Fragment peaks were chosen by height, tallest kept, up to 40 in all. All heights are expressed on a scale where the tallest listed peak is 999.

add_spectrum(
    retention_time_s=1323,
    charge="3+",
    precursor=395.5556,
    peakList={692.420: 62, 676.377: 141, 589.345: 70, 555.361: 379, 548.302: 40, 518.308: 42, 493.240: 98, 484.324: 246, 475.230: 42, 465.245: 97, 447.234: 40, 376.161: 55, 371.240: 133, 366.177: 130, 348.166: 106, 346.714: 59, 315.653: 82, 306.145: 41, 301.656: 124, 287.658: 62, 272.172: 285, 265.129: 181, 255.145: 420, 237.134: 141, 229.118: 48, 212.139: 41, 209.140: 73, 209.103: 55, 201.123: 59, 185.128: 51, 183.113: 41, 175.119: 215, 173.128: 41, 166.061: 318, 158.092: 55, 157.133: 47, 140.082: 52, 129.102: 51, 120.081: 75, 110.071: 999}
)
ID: [+27.9949]-HVEVHALVPR
Probability: 0.75
Observed mass: 1183.645 Da
Peak annotations: 110.071 imm. H; 157.133 internal AL-CO; 158.092 y1-NH3+; 166.061 b1+; 175.119 y1+; 185.128 internal AL; 201.123 internal VE-CO; 209.103 internal HA; 229.118 internal VE; 237.134 a2+; 255.145 y2-NH3+; 265.129 b2+; 272.172 y2+; 315.653 b5++; 346.714 y6++; 366.177 a3+; 371.240 y3+; 376.161 b3-H2O+; 465.245 a4+; 475.230 b4-H2O+; 484.324 y4+; 493.240 b4+; 555.361 y5+; 692.420 y6+

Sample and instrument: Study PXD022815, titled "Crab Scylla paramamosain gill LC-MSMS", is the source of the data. The sample was obtained from Scylla paramamosain. The proteins underwent trypsin digestion. Fragmentation: HCD; instrument: Orbitrap Fusion Lumos.